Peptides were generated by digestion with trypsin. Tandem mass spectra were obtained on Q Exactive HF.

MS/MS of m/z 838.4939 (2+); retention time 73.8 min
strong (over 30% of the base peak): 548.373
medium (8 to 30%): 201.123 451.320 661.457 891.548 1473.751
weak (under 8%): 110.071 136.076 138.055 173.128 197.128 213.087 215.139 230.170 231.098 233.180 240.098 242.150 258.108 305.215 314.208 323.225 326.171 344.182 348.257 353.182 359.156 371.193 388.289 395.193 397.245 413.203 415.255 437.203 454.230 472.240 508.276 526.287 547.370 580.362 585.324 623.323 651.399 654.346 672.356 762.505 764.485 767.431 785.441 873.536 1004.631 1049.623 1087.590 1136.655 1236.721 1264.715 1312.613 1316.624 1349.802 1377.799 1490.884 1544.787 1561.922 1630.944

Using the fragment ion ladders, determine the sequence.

The 2+ precursor ion, m/z 838.4939, has neutral mass 1674.973 Da.

y series read C-terminus first; origin at water plus a proton (19.018):
y1 451.320: +432.302 = K(+304.21)
y2 548.373: +97.053 = P
y3 661.457: +113.084 = L/I
y4 762.505: +101.048 = T
y5 891.548: +129.043 = E
y6 1004.631: +113.083 = L/I
Gap from the last y ion to MH+: 671.35 = a gap that this step does not resolve

We read the b series from the N-terminus, starting from a proton (1.007):
b2 201.123: +200.116 = perhaps L/I + S, or T + V (order unknown)
b3 314.208: +113.085 = L/I
b4 415.255: +101.047 = T
b6 672.356: +257.101 = perhaps A + W, or C(+57.02) + P, or E + Q (order unknown)
b7 785.441: +113.085 = L/I

These singly charged ions give only part of the sequence: <gap 200.116>LT<gap 257.101>LETLPK(tmtpro). Any L could be I.

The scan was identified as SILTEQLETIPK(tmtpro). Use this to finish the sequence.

200.116 = SI (calculated 200.116)
257.101 = EQ (calculated 257.101)
Whole peptide: calculated 1674.973 Da, measured 1674.973.

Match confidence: 99%
What each peak is:
| m/z | ion |
|---|---|
| 548.373 | y2 |
| 451.320 | y1 |
| 891.548 | y5 |
| 661.457 | y3 |
| 201.123 | b2 |
| 762.505 | y4 |
| 173.128 | a2 |
| 359.156 | TEQ internal |
| 472.240 | LTEQ internal |
| 1004.631 | y6 |
| 397.245 | b4-H2O |
| 326.171 | LTE-H2O internal |
| 526.287 | b5-H2O |
| 314.208 | b3 |
| 305.215 | tag ion |
| 215.139 | LT internal |
| 654.346 | b6-H2O |
| 231.098 | TE internal |
| 415.255 | b4 |
| 873.536 | y5-H2O |
| 672.356 | b6 |
| 197.128 | LT-H2O internal |
| 258.108 | EQ internal |
| 785.441 | b7 |
| 767.431 | b7-H2O |
| 344.182 | LTE internal |
| 371.193 | EQL internal |
| 240.098 | EQ-H2O internal |
| 242.150 | QL internal |
| 353.182 | EQL-H2O internal |
| 213.087 | TE-H2O internal |